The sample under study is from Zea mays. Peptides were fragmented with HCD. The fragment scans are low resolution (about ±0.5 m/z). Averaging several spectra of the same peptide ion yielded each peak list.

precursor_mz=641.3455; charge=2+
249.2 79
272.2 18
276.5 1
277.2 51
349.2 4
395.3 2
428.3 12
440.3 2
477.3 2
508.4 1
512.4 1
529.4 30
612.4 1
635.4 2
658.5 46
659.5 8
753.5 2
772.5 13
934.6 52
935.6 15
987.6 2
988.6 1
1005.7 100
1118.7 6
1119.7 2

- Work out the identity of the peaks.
  272.2 = y2 +PR, 428.3 = y4 +GV, 529.4 = y5 +T, 658.5 = y6 +E, 934.6 = y8 +YL, 1005.7 = y9 +A, 1118.7 = y10 +L, 277.2 = b2 +YL, 512.4 = y5-NH3, 987.6 = y9-H2O, 249.2 = a2, 659.5 = y6 isotope, 935.6 = y8 isotope, 1119.7 = y10 isotope

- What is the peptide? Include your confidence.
    YLAYLETGVPR [very high, 99%]

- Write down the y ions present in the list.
  y2, y4, y5, y6, y8, y9 and y10.

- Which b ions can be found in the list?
  b2.

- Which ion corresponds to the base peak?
  Ion y9 is the peak at m/z 1005.7: the last 9 residues (AYLETGVPR), charge 1+.